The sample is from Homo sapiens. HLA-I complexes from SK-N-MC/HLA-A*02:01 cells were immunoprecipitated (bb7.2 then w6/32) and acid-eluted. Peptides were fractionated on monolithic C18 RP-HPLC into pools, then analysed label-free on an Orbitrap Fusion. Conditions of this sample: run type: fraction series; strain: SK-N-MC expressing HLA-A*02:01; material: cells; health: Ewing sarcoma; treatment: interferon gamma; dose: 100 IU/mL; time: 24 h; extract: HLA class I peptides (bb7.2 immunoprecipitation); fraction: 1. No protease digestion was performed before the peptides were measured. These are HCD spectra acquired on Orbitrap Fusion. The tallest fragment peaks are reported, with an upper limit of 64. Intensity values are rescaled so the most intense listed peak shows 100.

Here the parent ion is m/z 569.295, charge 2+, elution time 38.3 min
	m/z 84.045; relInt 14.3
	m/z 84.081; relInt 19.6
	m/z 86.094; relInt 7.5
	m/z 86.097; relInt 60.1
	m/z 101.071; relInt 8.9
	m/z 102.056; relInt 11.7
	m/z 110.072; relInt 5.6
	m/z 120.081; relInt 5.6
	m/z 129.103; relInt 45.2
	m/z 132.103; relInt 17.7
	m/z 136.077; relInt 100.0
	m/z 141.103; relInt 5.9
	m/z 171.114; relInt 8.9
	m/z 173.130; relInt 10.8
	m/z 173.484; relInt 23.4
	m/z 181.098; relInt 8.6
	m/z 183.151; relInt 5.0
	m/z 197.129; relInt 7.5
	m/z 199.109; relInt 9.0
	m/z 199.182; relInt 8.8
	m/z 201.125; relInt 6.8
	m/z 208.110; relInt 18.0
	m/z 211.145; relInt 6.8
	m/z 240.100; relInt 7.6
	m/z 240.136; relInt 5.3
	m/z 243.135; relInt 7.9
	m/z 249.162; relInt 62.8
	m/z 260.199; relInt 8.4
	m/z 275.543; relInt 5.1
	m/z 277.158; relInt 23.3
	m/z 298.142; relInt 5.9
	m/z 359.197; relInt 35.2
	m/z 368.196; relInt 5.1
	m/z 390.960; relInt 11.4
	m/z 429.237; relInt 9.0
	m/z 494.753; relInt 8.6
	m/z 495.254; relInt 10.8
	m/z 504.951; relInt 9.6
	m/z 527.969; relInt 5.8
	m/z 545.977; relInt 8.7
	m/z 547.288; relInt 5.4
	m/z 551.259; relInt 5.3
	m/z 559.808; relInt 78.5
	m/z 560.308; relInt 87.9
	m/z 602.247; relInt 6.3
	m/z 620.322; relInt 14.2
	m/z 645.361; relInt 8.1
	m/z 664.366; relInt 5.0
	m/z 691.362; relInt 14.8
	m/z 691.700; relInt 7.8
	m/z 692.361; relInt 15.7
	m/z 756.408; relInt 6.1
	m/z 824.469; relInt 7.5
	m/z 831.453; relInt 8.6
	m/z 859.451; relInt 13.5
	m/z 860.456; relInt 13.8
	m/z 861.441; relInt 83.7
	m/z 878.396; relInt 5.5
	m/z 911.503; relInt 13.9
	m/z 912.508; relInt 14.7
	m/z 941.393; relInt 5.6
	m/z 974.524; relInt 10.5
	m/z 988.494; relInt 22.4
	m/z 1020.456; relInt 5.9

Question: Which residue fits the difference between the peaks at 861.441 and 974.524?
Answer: The gap amounts to 113.083; the matching residue is leucine or isoleucine (L/I) at residue mass 113.084.

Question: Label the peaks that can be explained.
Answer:
y1+ +L: 132.10
y2+ +K: 260.20
y5+ +QQE: 645.36
y7+ +SE: 861.44
y8+ +L: 974.52
b2+ +YL: 277.16
b7+: 878.40
a2+: 249.16
immonium E-H2O: 84.05
immonium K-NH3: 84.08
immonium L/I: 86.10
immonium Q: 101.07
immonium E: 102.06
immonium Y: 136.08

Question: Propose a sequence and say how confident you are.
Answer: YLSEQQEKL
ID confidence: 98%

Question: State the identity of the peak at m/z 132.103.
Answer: The signal at m/z 132.103 is annotated y1+: the last residue (L), charge 1+.

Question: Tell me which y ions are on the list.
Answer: y1, y2, y5, y7 and y8.

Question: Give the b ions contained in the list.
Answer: b2 and b7.